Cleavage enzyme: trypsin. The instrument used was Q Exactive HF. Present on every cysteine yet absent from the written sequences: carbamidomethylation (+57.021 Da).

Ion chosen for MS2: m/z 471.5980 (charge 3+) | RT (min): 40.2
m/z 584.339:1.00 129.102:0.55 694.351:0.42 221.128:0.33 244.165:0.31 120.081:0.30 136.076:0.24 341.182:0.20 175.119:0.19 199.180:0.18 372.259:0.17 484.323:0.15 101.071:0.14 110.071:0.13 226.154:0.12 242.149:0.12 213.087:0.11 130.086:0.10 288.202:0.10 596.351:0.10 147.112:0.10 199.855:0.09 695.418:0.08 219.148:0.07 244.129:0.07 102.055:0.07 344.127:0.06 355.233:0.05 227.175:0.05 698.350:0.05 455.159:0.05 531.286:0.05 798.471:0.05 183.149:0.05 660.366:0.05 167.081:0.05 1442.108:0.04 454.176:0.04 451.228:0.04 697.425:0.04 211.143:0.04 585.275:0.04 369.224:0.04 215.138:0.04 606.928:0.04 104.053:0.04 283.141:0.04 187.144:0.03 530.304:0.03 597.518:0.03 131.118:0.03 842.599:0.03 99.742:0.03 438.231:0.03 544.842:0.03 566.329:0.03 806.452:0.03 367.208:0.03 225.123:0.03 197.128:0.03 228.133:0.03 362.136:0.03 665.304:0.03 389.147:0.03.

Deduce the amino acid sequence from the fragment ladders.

The precursor has m/z 471.5980 and charge 3+, which gives a neutral mass of 1411.772 Da.

y ladder (C-terminus first), start = water + proton (19.018):
y1 147.112: +128.094 = K
y2 244.165: +97.053 = P
y3 372.259: +128.094 = K
y5 584.339: +212.080 = a gap (could be D + P, in either order)
y6 697.425: +113.086 = L/I
y7 798.471: +101.046 = T
Interval from the last y ion to the full peptide (MH+): 614.31 = an open gap

With a proton (1.007) as the starting point, the b ladder from the N-terminus reads:
b2 227.175: +226.168 = possibly L/I + L/I
b3 355.233: +128.058 = Q

Between the cleavages of b 355.233 and y 798.471, by the precursor mass: 260.08 = a gap (could be E + M, in either order)

The steps fix (226.168 Da)Q(260.08 Da)TL(212.080 Da)KPK, where a mass stands for residues that they leave open. I and L are not distinguished.

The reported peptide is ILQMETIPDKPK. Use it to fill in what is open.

- IL: calculated 226.168, observed 226.168
- ME: calculated 260.083, observed 260.08
- PD: calculated 212.080, observed 212.080
Peptide mass: 1411.774 Da (calculated).

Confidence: high, 99%
Ions assigned: Q immonium at 101.071 | E immonium at 102.055 | M immonium at 104.053 | y1-H2O at 129.102 | y1-NH3 at 130.086 | y1 at 147.112 | a2 at 199.180 | y2-H2O at 226.154 | b2 at 227.175 | y2 at 244.165 | int. PDK at 341.182 | int. MET-H2O at 344.127 | b3 at 355.233 | int. MET at 362.136 | y3 at 372.259 | int. QME at 389.147 | int. PDKP at 438.231 | y5-H2O at 566.329 | y5 at 584.339 | y6 at 697.425 | b6-H2O at 698.350 | y7 at 798.471